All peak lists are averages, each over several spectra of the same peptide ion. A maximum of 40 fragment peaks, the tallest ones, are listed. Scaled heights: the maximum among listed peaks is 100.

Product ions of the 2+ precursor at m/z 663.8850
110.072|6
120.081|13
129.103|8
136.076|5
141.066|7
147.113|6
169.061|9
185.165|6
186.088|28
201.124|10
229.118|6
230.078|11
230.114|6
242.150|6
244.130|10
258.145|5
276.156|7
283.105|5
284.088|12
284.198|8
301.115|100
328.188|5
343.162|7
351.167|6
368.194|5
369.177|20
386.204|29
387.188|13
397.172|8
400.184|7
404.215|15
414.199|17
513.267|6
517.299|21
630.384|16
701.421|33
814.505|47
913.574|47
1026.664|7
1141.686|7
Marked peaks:
- y1, 147.113
- y2, 276.156
- y3, 404.215
- y4, 517.299
- y5, 630.384
- y6, 701.421
- y7, 814.505
- y8, 913.574
- y9, 1026.664
- y10, 1141.686
- b2, 186.088
- b3, 301.115
- b4, 414.199
- b5, 513.267
- y1-H2O, 129.103
- y2-H2O, 258.145
- y3-H2O, 386.204
- y3-NH3, 387.188
- b2-NH3, 169.061
- b3-H2O, 283.105
- b3-NH3, 284.088
- b4-NH3, 397.172
- internal-DI-CO, 201.124
- internal-DI, 229.118
- internal-ND, 230.078
- internal-LQ, 242.150
- internal-VIA, 284.198
- internal-DIV, 328.188
- internal-NDI, 343.162
Candidate peptides:
* ANDIVIALLQEK, 0.99
PTMs: none; Calculated mass: 1325.7555 Da; Intensity explained: 85%; Order not fixed by the main ion series: A1-N2

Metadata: Material from Escherichia coli was analysed. Fragment ions were generated by HCD.